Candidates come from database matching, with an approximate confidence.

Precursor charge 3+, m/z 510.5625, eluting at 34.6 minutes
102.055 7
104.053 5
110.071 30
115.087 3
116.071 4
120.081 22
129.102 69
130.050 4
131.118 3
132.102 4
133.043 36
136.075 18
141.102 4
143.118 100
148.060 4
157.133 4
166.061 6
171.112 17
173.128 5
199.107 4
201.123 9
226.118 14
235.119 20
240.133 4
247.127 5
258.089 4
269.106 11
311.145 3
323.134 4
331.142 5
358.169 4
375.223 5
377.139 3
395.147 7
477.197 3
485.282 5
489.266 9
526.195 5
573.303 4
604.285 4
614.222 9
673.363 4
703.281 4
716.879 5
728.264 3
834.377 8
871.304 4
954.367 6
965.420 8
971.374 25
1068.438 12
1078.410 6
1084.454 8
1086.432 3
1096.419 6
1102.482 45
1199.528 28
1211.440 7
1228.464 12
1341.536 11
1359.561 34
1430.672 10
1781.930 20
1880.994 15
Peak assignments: {"y1 +L": 132.102, "y2 +D": 247.127, "y3 +K": 375.223, "y4 +N": 489.266, "y5 +D": 604.285, "y7 +TE": 834.377, "y8 +M": 965.420, "y9 +H": 1102.482, "y10 +P": 1199.528, "y11 +C[Carbamidomethyl]": 1359.561, "b2 +GL": 171.112, "b3 +C[Carbamidomethyl]": 331.142, "y6-18^2": 358.169, "y9-18": 1084.454, "y11-18": 1341.536, "a2": 143.118, "internal PH": 235.119, "internal C[Carbamidomethyl]P": 258.089, "internal HM": 269.106, "internal C[Carbamidomethyl]PH": 395.147, "imm. E": 102.055, "imm. M": 104.053, "imm. H": 110.071, "imm. C(cam)": 133.043}
Match: GLC[Carbamidomethyl]PHMTEDNKDL (secure)
Molecular formula: C62H100N18O23S2
Theoretical neutral mass: 1528.6650 Da
Precursor error: +0.4 ppm
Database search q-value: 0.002
Source protein: Protein disulfide-isomerase A3 (Pdia3, P27773)
Organism: Mus musculus
Observed mass: 1528.666 Da
Order taken from the database: G1-L2, T7-E8

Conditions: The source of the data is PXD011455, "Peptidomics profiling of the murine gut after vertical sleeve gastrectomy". The sample analysed here came from Mus musculus. Conditions of this sample: extract: 80% acetonitrile supernatant, HLB solid phase extraction, reduced and alkylated peptides. A protease was not used on the sample before the peptides were measured. Measured on Q Exactive.